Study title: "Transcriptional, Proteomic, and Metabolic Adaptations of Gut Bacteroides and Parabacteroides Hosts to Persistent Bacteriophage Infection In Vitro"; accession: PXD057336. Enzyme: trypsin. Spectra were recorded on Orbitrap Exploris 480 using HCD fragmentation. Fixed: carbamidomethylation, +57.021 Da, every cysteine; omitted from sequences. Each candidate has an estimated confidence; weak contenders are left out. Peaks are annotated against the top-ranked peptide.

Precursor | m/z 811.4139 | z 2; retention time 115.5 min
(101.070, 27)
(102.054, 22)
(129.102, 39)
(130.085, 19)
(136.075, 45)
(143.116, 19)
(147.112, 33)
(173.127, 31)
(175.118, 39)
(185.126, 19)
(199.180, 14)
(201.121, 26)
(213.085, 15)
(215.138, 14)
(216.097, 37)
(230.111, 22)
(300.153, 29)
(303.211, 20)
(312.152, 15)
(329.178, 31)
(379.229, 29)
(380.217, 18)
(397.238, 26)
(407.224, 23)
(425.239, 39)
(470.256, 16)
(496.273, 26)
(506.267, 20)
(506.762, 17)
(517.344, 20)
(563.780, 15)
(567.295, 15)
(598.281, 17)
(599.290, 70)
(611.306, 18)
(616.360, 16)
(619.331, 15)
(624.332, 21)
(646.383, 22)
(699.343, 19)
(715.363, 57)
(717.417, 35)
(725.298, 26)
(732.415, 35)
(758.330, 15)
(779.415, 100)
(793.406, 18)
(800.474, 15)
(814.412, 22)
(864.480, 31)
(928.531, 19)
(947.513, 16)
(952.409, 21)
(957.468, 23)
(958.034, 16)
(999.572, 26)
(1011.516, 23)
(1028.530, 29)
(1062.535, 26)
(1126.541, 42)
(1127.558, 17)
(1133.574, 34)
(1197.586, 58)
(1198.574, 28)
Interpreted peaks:
175.118	y1
303.211	y2
517.344	y4
646.383	y5
717.417	y6
864.480	y7
1011.516	y8
506.267	y8 2+
1126.541	y9
563.780	y9 2+
1197.586	y10
599.290	y10 2+
699.343	y12 2+
312.152	b3
425.239	b4
496.273	b5
611.306	b6
758.330	b7
567.295	y10-CH4SO 2+
407.224	b4-H2O
715.363	b13-H2O 2+
397.238	a4
779.415	precursor-CH4SO 2+
300.153	int. IAD
101.070	Q immonium
102.054	E immonium
Best match: (pyro)-QLSIADM(ox)FAETIKR
Confidence: 0.99
Modified residues: cyclisation to pyroglutamate on the N-terminus and oxidation on M7
Precursor error: -3.0 ppm
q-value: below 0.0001